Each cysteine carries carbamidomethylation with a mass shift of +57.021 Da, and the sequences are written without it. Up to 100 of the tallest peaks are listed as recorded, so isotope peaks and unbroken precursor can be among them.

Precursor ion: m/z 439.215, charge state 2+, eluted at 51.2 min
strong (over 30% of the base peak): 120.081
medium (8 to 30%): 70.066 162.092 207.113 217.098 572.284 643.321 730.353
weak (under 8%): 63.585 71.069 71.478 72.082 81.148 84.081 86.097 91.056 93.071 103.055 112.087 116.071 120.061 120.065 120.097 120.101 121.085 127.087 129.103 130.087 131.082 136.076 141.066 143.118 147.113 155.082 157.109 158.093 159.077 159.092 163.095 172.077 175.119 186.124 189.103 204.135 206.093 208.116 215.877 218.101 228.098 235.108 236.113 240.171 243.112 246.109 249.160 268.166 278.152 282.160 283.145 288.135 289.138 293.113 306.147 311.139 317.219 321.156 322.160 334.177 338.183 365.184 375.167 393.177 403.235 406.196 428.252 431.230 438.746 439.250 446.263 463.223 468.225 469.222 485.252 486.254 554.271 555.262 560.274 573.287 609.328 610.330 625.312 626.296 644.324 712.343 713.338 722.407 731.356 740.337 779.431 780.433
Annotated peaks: 112.087 (Imm-R-NH3), 120.081 (Imm-F), 121.085 (Imm-F M+1), 131.082 (int. SA-CO), 136.076 (Imm-Y), 141.066 (int. SA-H2O), 157.109 (y1-H2O), 158.093 (y1-NH3), 159.077 (int. SA), 175.119 (y1), 207.113 (a2), 208.116 (a2 M+1), 217.098 (b2-H2O), 218.101 (b2-H2O M+1), 228.098 (int. SAS-H2O), 235.108 (b2), 236.113 (b2 M+1), 246.109 (int. SAS), 278.152 (a3), 283.145 (int. FY-CO), 288.135 (b3-H2O), 289.138 (b3-H2O M+1), 306.147 (b3), 311.139 (int. FY), 321.156 (y2-NH3), 322.160 (y2-NH3 M+1), 338.183 (y2), 365.184 (a4), 375.167 (b4-H2O), 393.177 (b4), 468.225 (y3-NH3), 485.252 (y3), 486.254 (y3 M+1), 554.271 (y4-H2O), 555.262 (y4-NH3), 572.284 (y4), 573.287 (y4 M+1), 625.312 (y5-H2O), 626.296 (y5-NH3), 643.321 (y5), 644.324 (y5 M+1), 712.343 (y6-H2O), 730.353 (y6), 731.356 (y6 M+1)
Putative IDs:
1. FSASFYR | near certain, 99%
Mods: none | Chemical formula: C42H56N10O11 | Calculated mass: 876.4130 Da | Intensity explained: 76% | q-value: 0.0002 | Protein's organism: Segatella baroniae

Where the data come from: The sample under study is from Segatella baroniae B14. Experimental condition: strain: B14; material: cells; medium: M2-B. Proteins were subjected to digestion with trypsin. Acquired on Q Exactive HF with HCD.